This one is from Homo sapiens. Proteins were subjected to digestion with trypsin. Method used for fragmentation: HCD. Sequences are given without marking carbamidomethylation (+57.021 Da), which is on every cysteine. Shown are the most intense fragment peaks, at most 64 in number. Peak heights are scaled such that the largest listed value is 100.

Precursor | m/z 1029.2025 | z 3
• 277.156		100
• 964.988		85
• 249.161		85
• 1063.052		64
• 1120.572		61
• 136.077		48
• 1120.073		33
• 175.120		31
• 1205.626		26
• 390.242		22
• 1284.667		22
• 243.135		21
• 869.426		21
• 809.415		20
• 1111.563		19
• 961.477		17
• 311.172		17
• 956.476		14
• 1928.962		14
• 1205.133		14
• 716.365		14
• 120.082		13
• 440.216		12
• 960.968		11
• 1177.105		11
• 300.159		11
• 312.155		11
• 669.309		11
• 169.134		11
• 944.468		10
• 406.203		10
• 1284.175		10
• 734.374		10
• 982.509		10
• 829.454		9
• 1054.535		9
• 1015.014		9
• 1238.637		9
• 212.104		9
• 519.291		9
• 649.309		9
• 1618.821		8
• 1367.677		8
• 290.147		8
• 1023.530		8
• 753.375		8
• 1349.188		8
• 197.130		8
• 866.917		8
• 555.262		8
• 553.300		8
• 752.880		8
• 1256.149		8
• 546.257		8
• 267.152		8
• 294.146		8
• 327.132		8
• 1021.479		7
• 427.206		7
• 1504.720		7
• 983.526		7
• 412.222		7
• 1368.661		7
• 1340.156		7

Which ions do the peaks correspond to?
136.077 = Y immonium; 169.134 = int PV-CO; 175.120 = y1; 197.130 = int PV; 212.104 = int NP; 243.135 = int LE; 249.161 = a2; 277.156 = b2; 290.147 = y2; 300.159 = int LEG; 311.172 = int NPV; 312.155 = int PVD; 390.242 = b3; 406.203 = int YLE; 427.206 = y3; 519.291 = b4; 555.262 = y4; 669.309 = y5; 716.365 = b7-H2O; 734.374 = b7; 752.880 = y12^2; 753.375 = y12^2 13C; 809.415 = y13^2; 829.454 = b8-H2O; 866.917 = y14^2; 869.426 = y7; 944.468 = b9-NH3; 956.476 = y16-NH3^2; 964.988 = y16^2; 982.509 = y8; 1023.530 = p-NH3^3; 1054.535 = y18-NH3^2; 1063.052 = y18^2; 1111.563 = y19-NH3^2; 1120.073 = y19^2; 1120.572 = y19^2 13C; 1205.133 = y21^2; 1205.626 = y21^2 13C; 1238.637 = y10; 1284.175 = y23^2; 1284.667 = y23^2 13C; 1340.156 = y24-NH3^2; 1367.677 = y11; 1504.720 = y12; 1928.962 = y16

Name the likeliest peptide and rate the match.
LYLEGTGINPVPVDLHEQQLSLNQHN[Deamidated]R (99%)

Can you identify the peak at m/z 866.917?
That's y14^2 at m/z 866.917, in other words the last 14 residues (DLHEQQLSLNQHNR), charge 2+.